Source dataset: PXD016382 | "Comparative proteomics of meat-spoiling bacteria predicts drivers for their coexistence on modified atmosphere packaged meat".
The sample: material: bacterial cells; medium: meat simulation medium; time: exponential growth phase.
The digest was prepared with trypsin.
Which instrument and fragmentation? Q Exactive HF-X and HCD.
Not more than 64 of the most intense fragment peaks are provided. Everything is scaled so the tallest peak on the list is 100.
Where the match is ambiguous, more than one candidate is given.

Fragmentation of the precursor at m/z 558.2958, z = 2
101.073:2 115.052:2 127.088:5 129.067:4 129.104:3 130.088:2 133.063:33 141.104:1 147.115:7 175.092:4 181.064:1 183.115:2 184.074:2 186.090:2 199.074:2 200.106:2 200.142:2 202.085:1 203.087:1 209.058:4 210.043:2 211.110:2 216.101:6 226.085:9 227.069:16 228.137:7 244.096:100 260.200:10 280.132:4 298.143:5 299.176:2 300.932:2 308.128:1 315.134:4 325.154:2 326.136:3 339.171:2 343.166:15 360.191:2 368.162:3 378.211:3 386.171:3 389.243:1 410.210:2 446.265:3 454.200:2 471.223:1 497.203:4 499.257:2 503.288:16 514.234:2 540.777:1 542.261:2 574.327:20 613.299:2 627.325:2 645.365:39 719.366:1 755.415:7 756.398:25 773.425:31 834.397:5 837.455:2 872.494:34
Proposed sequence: DQVQAAGGEIK
How sure: 0.99
Elemental formula: C46H78N14O18
Calculated monoisotopic mass: 1114.5619 Da
Precursor mass error: +13.6 ppm
Share of listed intensity explained: 79%
Cleavages seen: 9 of 10
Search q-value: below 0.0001
Observed mass: 1114.577 Da
Residues the ladder does not order: D1-Q2
Matched peaks: 147.115 is y(1) | 260.200 is y(2) | 389.243 is y(3) | 446.265 is y(4) | 503.288 is y(5) | 574.327 is y(6) | 645.365 is y(7) | 773.425 is y(8) | 872.494 is y(9) | 244.096 is b(2) | 343.166 is b(3) | 471.223 is b(4) | 542.261 is b(5) | 613.299 is b(6) | 129.104 is y(1)-H2O | 130.088 is y(1)-NH3 | 755.415 is y(8)-H2O | 756.398 is y(8)-NH3 | 378.211 is y(8)-H2O++ | 226.085 is b(2)-H2O | 227.069 is b(2)-NH3 | 325.154 is b(3)-H2O | 326.136 is b(3)-NH3 | 454.200 is b(4)-NH3 | 216.101 is a(2) | 115.052 is internal-GG | 129.067 is internal-AG | 186.090 is internal-AGG | 200.106 is internal-QA | 200.142 is internal-QV-CO | 228.137 is internal-QV | 299.176 is internal-VQA | 315.134 is internal-AGGE | 101.073 is Imm-Q